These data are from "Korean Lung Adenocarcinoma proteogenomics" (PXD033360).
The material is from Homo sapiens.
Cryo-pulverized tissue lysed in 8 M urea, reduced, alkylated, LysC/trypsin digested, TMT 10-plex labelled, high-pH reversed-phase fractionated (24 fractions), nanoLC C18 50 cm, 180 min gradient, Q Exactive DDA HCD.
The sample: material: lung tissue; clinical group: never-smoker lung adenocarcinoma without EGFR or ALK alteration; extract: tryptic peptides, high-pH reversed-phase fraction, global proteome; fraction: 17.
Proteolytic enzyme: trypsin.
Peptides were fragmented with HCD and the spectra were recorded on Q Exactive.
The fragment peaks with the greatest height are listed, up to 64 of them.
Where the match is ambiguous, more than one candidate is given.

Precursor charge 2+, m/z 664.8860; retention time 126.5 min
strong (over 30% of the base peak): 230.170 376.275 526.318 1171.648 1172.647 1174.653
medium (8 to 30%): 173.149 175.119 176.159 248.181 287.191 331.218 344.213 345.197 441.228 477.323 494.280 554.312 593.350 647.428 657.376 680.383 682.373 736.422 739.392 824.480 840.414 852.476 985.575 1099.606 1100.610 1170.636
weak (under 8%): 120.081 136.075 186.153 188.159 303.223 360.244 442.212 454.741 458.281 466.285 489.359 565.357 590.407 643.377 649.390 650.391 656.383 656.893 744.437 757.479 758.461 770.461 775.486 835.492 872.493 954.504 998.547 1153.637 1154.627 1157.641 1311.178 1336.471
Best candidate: [TMT6plex]-TYVSC[Carbamidomethyl]LK[TMT6plex]
Certainty: very high, 99%
Modifications: a TMT 6/10/11-plex tag on the N-terminus, carbamidomethylation on C5 and a TMT 6/10/11-plex tag on K7
Calculated monoisotopic mass: 1327.7576 Da
Precursor mass error: -0.1 ppm
Backbone bonds with an ion: 6 of 6
Organism: Homo sapiens
Neutral mass: 1327.757 Da
Stretches of unproven order: none
Peak assignments:
m/z 230.170: cleaved tag
m/z 376.275: y1
m/z 494.280: b2
m/z 331.218: b1
m/z 736.422: y4
m/z 593.350: b3
m/z 680.383: b4
m/z 840.414: b5
m/z 136.075: immonium Y
m/z 303.223: a1
m/z 489.359: y2
m/z 835.492: y5
m/z 998.547: y6
m/z 466.285: a2
m/z 649.390: y3
m/z 565.357: a3